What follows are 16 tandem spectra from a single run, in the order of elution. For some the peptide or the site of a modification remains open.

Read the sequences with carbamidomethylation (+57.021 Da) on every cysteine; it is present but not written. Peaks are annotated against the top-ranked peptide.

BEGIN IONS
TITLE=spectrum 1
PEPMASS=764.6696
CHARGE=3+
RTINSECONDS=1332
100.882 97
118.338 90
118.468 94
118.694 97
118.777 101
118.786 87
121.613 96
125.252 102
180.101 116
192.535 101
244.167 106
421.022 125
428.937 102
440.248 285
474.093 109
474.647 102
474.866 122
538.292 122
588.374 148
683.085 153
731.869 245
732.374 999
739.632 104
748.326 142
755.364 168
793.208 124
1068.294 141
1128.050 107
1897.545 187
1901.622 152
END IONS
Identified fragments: no assignments
Interpretation: not identified

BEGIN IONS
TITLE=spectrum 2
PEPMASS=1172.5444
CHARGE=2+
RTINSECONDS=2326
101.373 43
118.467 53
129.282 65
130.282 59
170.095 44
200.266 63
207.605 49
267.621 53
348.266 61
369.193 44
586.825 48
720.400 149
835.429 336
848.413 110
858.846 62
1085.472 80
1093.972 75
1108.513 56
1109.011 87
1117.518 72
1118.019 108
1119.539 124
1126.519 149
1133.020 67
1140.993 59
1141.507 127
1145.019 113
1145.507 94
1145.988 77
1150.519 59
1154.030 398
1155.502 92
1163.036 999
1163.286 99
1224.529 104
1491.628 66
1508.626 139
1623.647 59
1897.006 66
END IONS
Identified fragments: [(848.413, "y9"), (1119.539, "y11"), (1508.626, "y15"), (1623.647, "y16"), (720.400, "b6"), (835.429, "b7"), (1224.529, "b11"), (1491.628, "y15-NH3"), (1163.036, "prec-H2O²⁺")]
Interpretation: TSLVYRN[Deamidated]GGCDRDSVASGTGNR via the M+1 peak
Assignment confidence: 60%
Lower-ranked matches: none found

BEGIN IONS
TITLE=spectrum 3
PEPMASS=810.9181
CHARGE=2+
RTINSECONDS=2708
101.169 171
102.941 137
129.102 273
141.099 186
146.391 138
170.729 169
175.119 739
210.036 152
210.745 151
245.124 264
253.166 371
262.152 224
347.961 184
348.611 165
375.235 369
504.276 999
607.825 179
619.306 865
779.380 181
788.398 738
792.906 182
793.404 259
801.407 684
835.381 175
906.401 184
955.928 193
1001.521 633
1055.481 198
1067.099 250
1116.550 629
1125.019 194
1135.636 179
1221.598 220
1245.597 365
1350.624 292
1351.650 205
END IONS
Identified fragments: [(175.119, "y1"), (262.152, "y2"), (375.235, "y3"), (504.276, "y4"), (619.306, "y5"), (835.381, "y7"), (906.401, "y8"), (1221.598, "y11"), (1350.624, "y12"), (1001.521, "b9"), (1116.550, "b10"), (1245.597, "b11"), (245.124, "y2-NH3"), (253.166, "b2-NH3"), (801.407, "prec-H2O²⁺")]
Interpretation: LRETTLATDDEISR via the M+1 peak
Assignment confidence: 99%
Lower-ranked matches: none found

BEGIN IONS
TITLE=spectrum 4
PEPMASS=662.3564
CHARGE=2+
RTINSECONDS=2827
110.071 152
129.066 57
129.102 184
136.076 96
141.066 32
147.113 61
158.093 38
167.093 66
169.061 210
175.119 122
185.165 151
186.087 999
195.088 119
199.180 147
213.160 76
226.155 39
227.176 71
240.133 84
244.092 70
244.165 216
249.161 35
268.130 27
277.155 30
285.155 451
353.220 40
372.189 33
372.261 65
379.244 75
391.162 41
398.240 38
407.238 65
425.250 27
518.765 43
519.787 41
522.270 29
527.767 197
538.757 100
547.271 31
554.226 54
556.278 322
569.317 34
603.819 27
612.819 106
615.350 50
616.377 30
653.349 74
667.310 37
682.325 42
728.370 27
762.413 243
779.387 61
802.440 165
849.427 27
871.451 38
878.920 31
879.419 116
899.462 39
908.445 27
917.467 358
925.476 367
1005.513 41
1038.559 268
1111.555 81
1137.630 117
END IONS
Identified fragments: [(147.113, "y1"), (244.165, "y2"), (372.261, "y3"), (615.350, "y5"), (762.413, "y6"), (925.476, "y7"), (1038.559, "y8"), (519.787, "y8²⁺"), (1137.630, "y9"), (569.317, "y9²⁺"), (186.087, "b2"), (285.155, "b3"), (398.240, "b4"), (129.102, "y1-H2O"), (226.155, "y2-H2O"), (908.445, "y7-NH3"), (169.061, "b2-NH3"), (268.130, "b3-NH3"), (158.093, "a2"), (653.349, "prec-NH3²⁺"), (185.165, "int VL-CO"), (213.160, "int VL"), (244.092, "int NE"), (249.161, "int LY-CO"), (277.155, "int LY"), (372.189, "int NEK"), (391.162, "int FNE"), (554.226, "int YFNE"), (136.076, "immonium Y")]
Interpretation: GQVLYFNEKPK via the M+1 peak
Assignment confidence: 90%
Lower-ranked matches: none found

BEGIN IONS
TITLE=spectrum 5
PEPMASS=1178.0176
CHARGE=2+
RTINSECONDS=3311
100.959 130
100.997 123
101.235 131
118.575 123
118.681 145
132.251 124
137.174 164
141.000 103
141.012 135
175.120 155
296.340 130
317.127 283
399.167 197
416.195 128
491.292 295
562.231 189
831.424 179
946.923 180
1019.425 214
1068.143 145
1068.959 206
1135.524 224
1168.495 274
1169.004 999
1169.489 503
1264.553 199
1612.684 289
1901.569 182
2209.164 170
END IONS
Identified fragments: [(175.120, "y1"), (491.292, "y4"), (831.424, "y8"), (1135.524, "y11"), (1264.553, "y12"), (1612.684, "y15"), (317.127, "b3"), (416.195, "b4"), (399.167, "b4-NH3"), (562.231, "b5-NH3"), (1168.495, "prec-H2O²⁺"), (1169.004, "prec-NH3²⁺")]
Interpretation: QGMVYYGQYECSGPGADTSKR via the M+1 peak
Assignment confidence: 90%
Lower-ranked matches: none found

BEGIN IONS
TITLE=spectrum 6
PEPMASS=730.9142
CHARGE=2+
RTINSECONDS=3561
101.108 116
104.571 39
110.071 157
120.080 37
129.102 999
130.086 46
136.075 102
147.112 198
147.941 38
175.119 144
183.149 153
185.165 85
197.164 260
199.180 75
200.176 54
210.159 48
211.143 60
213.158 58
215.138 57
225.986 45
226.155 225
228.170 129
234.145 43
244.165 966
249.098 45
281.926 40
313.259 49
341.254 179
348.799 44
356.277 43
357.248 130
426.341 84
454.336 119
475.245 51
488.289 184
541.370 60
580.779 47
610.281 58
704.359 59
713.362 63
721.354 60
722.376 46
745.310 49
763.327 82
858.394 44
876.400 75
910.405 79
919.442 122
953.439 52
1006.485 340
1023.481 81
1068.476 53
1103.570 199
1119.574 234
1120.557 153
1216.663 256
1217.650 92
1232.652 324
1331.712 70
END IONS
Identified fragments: [(147.112, "y1"), (244.165, "y2"), (357.248, "y3"), (704.359, "y6"), (919.442, "y8"), (1006.485, "y9"), (1119.574, "y10"), (1232.652, "y11"), (1331.712, "y12"), (228.170, "b2"), (341.254, "b3"), (454.336, "b4"), (541.370, "b5"), (1103.570, "b10"), (1216.663, "b11"), (129.102, "y1-H2O"), (130.086, "y1-NH3"), (226.155, "y2-H2O"), (210.159, "b2-H2O"), (211.143, "b2-NH3"), (101.108, "a1"), (200.176, "a2"), (313.259, "a3"), (426.341, "a4"), (185.165, "int VI-CO"), (213.158, "int VI")]
Interpretation: KVILSSQTMDIPK via the M+1 peak
Assignment confidence: 99%
Lower-ranked matches: none found

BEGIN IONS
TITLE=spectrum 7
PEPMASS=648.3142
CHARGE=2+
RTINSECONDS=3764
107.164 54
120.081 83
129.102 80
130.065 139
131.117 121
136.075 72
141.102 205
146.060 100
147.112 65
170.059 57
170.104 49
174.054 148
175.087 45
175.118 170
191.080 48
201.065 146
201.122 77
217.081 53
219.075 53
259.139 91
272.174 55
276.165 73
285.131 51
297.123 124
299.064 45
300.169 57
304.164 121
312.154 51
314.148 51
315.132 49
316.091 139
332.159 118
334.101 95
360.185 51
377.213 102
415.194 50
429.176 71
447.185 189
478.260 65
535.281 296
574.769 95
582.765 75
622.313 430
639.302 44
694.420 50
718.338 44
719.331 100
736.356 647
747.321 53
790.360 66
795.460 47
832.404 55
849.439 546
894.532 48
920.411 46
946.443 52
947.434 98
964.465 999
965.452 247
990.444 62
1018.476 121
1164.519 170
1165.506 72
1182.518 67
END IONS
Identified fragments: [(175.118, "y1"), (276.165, "y2"), (377.213, "y3"), (478.260, "y4"), (535.281, "y5"), (622.313, "y6"), (736.356, "y7"), (849.439, "y8"), (964.465, "y9"), (332.159, "b2"), (447.185, "b3"), (259.139, "y2-NH3"), (360.185, "y3-NH3"), (719.331, "y7-NH3"), (947.434, "y9-NH3"), (1164.519, "y10-H2O"), (1165.506, "y10-NH3"), (582.765, "y10-H2O²⁺"), (314.148, "b2-H2O"), (429.176, "b3-H2O"), (304.164, "a2"), (639.302, "prec-H2O²⁺"), (334.101, "int W[Dioxidation]D")]
Interpretation: LW[Dioxidation]DLNSGTTTR
Assignment confidence: 90%
Lower-ranked matches: none found

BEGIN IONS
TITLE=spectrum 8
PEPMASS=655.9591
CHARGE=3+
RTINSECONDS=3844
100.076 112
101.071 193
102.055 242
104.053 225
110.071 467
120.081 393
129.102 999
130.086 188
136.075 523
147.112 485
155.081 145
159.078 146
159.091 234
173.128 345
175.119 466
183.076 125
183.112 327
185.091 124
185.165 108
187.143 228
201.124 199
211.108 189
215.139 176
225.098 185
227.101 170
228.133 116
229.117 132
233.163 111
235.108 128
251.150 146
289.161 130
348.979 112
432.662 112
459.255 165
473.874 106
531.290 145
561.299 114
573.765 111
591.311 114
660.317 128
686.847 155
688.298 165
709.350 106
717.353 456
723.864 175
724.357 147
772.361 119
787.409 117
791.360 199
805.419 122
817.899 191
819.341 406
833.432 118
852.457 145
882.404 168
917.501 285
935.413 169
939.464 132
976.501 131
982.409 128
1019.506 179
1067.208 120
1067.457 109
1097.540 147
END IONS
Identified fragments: [(175.119, "y1"), (289.161, "y3"), (531.290, "y5"), (717.353, "y7"), (935.413, "y9"), (573.765, "y11²⁺"), (688.298, "b6"), (819.341, "b7"), (120.081, "b2-NH3²⁺"), (102.055, "immonium E"), (104.053, "immonium M")]
Interpretation: VRDEGMMPNSMGELEGGR via the M+1 peak
Assignment confidence: 85%
Lower-ranked matches: none found

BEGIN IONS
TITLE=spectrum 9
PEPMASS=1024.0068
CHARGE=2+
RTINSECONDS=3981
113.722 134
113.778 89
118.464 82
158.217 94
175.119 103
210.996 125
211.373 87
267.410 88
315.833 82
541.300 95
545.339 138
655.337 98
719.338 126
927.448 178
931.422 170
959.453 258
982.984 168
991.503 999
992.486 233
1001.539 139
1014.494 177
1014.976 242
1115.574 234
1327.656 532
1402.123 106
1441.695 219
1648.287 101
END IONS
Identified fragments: [(545.339, "y4"), (1001.539, "y8"), (1115.574, "y9"), (1327.656, "y11"), (1441.695, "y12"), (959.453, "y16²⁺"), (719.338, "b6"), (931.422, "b8"), (655.337, "y11-H2O²⁺"), (927.448, "y16-CH4SO²⁺"), (541.300, "b5-CH4SO"), (991.503, "prec-CH4SO²⁺"), (1014.494, "prec-H2O²⁺"), (1014.976, "prec-NH3²⁺")]
Interpretation: KTM[Oxidation]EVNPDNPIMDELRK via the M+1 peak
Assignment confidence: 90%
Lower-ranked matches: none found

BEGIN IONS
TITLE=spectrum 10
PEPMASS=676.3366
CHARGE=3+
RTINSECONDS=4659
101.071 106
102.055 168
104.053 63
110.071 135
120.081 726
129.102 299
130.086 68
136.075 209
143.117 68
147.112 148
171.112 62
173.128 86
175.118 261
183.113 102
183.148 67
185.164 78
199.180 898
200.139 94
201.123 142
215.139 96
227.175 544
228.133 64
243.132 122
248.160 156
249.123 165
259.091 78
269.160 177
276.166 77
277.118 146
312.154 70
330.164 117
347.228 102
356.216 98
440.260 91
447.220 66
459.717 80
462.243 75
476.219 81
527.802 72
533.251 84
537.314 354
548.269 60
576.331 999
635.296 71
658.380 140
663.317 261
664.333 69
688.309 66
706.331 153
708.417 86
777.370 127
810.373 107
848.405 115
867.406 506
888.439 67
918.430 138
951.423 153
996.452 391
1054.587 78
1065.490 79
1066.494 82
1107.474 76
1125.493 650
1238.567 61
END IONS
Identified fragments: [(147.112, "y1"), (447.220, "y5"), (548.269, "y6"), (635.296, "y7"), (706.331, "y8"), (777.370, "y9"), (848.405, "y10"), (476.219, "b5"), (918.430, "b9"), (459.717, "b9²⁺"), (1065.490, "b10"), (533.251, "b10²⁺"), (129.102, "y1-H2O"), (130.086, "y1-NH3"), (200.139, "y2-H2O"), (201.123, "y2-NH3"), (102.055, "immonium E"), (110.071, "immonium H"), (120.081, "immonium F"), (1066.494, "b10+i")]
Interpretation: HPGSPAEIEFLAAASTGGDAK via the M+1 peak
Assignment confidence: 99%
Lower-ranked matches: none found

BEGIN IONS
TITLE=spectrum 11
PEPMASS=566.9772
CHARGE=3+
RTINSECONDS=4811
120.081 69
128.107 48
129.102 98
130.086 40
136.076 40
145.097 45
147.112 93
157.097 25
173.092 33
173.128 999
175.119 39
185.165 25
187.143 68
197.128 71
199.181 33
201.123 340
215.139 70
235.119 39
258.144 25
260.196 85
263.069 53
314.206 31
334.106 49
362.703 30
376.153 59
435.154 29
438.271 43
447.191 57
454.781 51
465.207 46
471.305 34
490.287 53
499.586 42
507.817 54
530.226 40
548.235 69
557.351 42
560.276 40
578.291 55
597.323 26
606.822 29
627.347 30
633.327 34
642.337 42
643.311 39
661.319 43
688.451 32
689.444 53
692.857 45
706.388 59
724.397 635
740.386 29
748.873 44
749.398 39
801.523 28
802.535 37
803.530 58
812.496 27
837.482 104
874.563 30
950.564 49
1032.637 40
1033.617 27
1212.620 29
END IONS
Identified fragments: [(147.112, "y1"), (260.196, "y2"), (490.287, "y4"), (627.347, "y5"), (724.397, "y6"), (362.703, "y6²⁺"), (837.482, "y7"), (950.564, "y8"), (1212.620, "y10"), (606.822, "y10²⁺"), (642.337, "y11²⁺"), (692.857, "y12²⁺"), (749.398, "y13²⁺"), (201.123, "b2"), (314.206, "b3"), (129.102, "y1-H2O"), (130.086, "y1-NH3"), (706.388, "y6-H2O"), (633.327, "y11-H2O²⁺"), (740.386, "y13-H2O²⁺"), (173.128, "a2"), (145.097, "int TA-CO"), (173.092, "int TA"), (187.143, "int LT-CO"), (197.128, "int LT-H2O"), (215.139, "int LT"), (235.119, "int PH"), (263.069, "int DM[Oxidation]"), (334.106, "int ADM[Oxidation]"), (376.153, "int DM[Oxidation]L"), (435.154, "int TADM[Oxidation]"), (447.191, "int ADM[Oxidation]L"), (465.207, "int PHTE"), (578.291, "int PHTEL")]
Interpretation: SILTADM[Oxidation]LIPHTELK via the M+1 peak
Assignment confidence: 99%
Lower-ranked matches: none found

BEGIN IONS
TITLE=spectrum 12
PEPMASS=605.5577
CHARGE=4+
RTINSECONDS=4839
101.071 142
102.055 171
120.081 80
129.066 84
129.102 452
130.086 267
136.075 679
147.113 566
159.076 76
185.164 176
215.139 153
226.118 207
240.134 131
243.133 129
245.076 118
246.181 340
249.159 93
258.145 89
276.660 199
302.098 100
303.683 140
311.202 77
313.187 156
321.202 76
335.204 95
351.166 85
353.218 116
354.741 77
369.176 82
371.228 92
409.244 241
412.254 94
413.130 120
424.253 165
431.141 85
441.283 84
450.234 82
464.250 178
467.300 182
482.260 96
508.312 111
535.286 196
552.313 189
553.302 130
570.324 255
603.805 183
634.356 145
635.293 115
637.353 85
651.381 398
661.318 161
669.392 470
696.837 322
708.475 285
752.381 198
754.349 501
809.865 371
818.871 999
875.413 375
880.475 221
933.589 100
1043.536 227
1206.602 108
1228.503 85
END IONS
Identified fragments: [(147.113, "y1"), (246.181, "y2"), (409.244, "y3"), (508.312, "y4"), (637.353, "y5"), (752.381, "y6"), (880.475, "y7"), (1043.536, "y8"), (1206.602, "y9"), (603.805, "y9²⁺"), (661.318, "y10²⁺"), (696.837, "y11²⁺"), (754.349, "y12²⁺"), (818.871, "y13²⁺"), (875.413, "y14²⁺"), (258.145, "b2"), (371.228, "b3"), (570.324, "b5"), (669.392, "b6"), (335.204, "b6²⁺"), (129.102, "y1-H2O"), (130.086, "y1-NH3"), (809.865, "y13-H2O²⁺"), (240.134, "b2-H2O"), (353.218, "b3-H2O"), (424.253, "b4-H2O"), (552.313, "b5-H2O"), (553.302, "b5-NH3"), (276.660, "b5-H2O²⁺"), (651.381, "b6-H2O"), (102.055, "a1"), (215.139, "int IE-CO"), (243.133, "int IE"), (245.076, "int ED"), (302.098, "int DAD"), (313.187, "int LAQ"), (412.254, "int LAQV"), (431.141, "int EDAD"), (441.283, "int KLAQ"), (101.071, "immonium Q"), (136.075, "immonium Y")]
Interpretation: EKLAQVIEDADYYKDEVYVK via the M+1 peak
Assignment confidence: 99%
Lower-ranked matches: none found

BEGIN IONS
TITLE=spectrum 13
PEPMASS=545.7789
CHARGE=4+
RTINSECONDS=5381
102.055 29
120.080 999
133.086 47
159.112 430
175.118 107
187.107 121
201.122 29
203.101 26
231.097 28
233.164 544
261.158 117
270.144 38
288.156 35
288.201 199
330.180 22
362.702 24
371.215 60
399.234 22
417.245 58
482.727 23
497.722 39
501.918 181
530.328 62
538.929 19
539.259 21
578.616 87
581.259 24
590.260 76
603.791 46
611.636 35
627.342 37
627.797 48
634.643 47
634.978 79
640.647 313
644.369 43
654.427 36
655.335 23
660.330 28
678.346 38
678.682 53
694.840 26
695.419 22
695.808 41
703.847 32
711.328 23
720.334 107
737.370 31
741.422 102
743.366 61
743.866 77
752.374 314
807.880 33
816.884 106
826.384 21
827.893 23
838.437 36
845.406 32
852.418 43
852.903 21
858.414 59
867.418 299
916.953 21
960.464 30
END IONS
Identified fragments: [(175.118, "y1"), (288.201, "y2"), (417.245, "y3"), (530.328, "y4"), (644.369, "y5"), (741.422, "y6"), (371.215, "y6²⁺"), (603.791, "y10²⁺"), (660.330, "y11²⁺"), (703.847, "y12²⁺"), (752.374, "y13²⁺"), (867.418, "y15²⁺"), (916.953, "y16²⁺"), (960.464, "y17²⁺"), (261.158, "b2"), (399.234, "y3-H2O"), (627.342, "y5-NH3"), (362.702, "y6-NH3²⁺"), (838.437, "y7-NH3"), (694.840, "y12-H2O²⁺"), (743.366, "y13-H2O²⁺"), (743.866, "y13-NH3²⁺"), (858.414, "y15-H2O²⁺"), (330.180, "b3-H2O"), (233.164, "a2"), (159.112, "int SV-CO"), (187.107, "int SV"), (201.122, "int LS"), (203.101, "int TE-CO"), (231.097, "int TE"), (270.144, "int SVT-H2O"), (288.156, "int SVT"), (102.055, "immonium E"), (120.080, "immonium F")]
Interpretation: FLSVTEPSLLEANPNLEIR + a calcium ion in place of two protons (+37.947 Da) (site open)
Assignment confidence: 90%
Lower-ranked matches: none found

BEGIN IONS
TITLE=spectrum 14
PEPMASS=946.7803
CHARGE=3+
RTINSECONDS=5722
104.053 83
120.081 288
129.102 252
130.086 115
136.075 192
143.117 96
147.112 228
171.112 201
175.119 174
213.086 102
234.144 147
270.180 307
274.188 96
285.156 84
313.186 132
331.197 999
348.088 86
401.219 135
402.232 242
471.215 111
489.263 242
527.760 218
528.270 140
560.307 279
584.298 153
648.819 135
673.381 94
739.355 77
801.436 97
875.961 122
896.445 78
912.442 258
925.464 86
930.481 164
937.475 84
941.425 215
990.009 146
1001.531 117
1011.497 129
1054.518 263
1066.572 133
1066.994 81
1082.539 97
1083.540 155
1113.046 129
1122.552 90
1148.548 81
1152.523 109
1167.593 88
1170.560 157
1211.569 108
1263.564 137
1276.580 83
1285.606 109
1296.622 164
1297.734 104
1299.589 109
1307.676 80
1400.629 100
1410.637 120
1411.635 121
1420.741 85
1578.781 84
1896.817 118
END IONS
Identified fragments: [(147.112, "y1"), (234.144, "y2"), (331.197, "y3"), (402.232, "y4"), (489.263, "y5"), (560.307, "y6"), (673.381, "y7"), (801.436, "y8"), (401.219, "y8²⁺"), (930.481, "y9"), (1001.531, "y10"), (1148.548, "y11"), (1263.564, "y12"), (1410.637, "y13"), (285.156, "b4"), (528.270, "b6"), (739.355, "b8"), (941.425, "b10"), (471.215, "b10²⁺"), (1054.518, "b11"), (527.760, "b11²⁺"), (1167.593, "b12"), (584.298, "b12²⁺"), (1296.622, "b13"), (648.819, "b13²⁺"), (129.102, "y1-H2O"), (130.086, "y1-NH3"), (313.186, "y3-H2O"), (143.117, "int GL-CO"), (171.112, "int GL"), (213.086, "int DP"), (104.053, "immonium M"), (120.081, "immonium F"), (1411.635, "y13+i")]
Interpretation: GGGLKDPNSDLLEMFDM[Oxidation]AEQIASAPSK via the M+1 peak
Assignment confidence: 99%
Lower-ranked matches: none found

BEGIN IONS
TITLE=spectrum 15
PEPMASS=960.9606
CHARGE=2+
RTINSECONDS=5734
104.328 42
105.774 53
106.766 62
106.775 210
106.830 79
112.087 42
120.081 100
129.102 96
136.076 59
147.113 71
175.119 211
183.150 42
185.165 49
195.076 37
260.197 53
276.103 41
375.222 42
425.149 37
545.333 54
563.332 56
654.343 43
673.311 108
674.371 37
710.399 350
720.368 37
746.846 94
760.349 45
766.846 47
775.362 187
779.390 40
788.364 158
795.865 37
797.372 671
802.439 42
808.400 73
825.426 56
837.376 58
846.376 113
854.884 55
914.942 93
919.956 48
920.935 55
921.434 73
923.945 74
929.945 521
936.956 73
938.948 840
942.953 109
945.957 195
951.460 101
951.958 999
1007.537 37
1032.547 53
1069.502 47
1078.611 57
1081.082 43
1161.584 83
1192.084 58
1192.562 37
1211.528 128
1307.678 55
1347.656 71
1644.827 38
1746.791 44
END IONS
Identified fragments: [(147.113, "y1"), (260.197, "y2"), (375.222, "y3"), (545.333, "y5"), (674.371, "y6"), (802.439, "y7"), (1032.547, "y9"), (1161.584, "y10"), (1347.656, "y11"), (779.390, "y13²⁺"), (1644.827, "y14"), (276.103, "b2"), (129.102, "y1-H2O"), (951.460, "prec-H2O²⁺"), (951.958, "prec-NH3²⁺")]
Interpretation: QM[Oxidation]SPLWEMVQEGIDLK via the M+1 peak
Assignment confidence: 70%
Lower-ranked matches: Q[Deamidated]M[Oxidation]SPLWEMVQEGIDLK 5%

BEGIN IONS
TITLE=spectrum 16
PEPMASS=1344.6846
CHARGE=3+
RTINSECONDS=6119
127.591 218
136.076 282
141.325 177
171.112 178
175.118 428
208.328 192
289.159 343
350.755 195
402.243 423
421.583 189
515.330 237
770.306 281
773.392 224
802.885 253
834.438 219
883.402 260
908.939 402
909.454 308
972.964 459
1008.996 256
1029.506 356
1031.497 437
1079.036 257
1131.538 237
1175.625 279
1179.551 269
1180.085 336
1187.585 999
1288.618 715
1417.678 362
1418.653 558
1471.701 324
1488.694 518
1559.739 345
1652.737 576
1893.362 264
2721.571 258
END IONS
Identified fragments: [(175.118, "y1"), (289.159, "y2"), (402.243, "y3"), (515.330, "y4"), (1031.497, "y8"), (1187.585, "y10"), (1288.618, "y11"), (1417.678, "y12"), (1488.694, "y13"), (1559.739, "y14"), (1175.625, "b10"), (972.964, "b17²⁺"), (1029.506, "b18²⁺"), (1079.036, "b19²⁺"), (1471.701, "y13-NH3"), (1418.653, "y26-H2O²⁺"), (171.112, "int VA")]
Interpretation: LLDPPLHEFLPEGDIEEIVAELAAETGVEEEEILNR via the M+3 peak
Assignment confidence: 90%
Lower-ranked matches: none found

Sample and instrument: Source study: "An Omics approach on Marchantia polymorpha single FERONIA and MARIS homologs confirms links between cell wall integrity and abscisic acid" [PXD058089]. The sample under study is from Marchantia polymorpha. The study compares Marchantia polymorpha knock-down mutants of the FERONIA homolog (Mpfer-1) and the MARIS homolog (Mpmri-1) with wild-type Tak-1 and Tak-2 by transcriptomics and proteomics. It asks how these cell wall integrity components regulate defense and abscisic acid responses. Recorded for this sample: run type: fraction series; material: thallus with rhizoids; pooled conditions: Tak-1, Tak-2, Mpfer-1, Mpmri-1; extract: strong cation exchange fractionation; fraction: SCX fraction 8. Proteolysis was carried out with trypsin. Recorded with HCD fragmentation (instrument: Q Exactive Plus).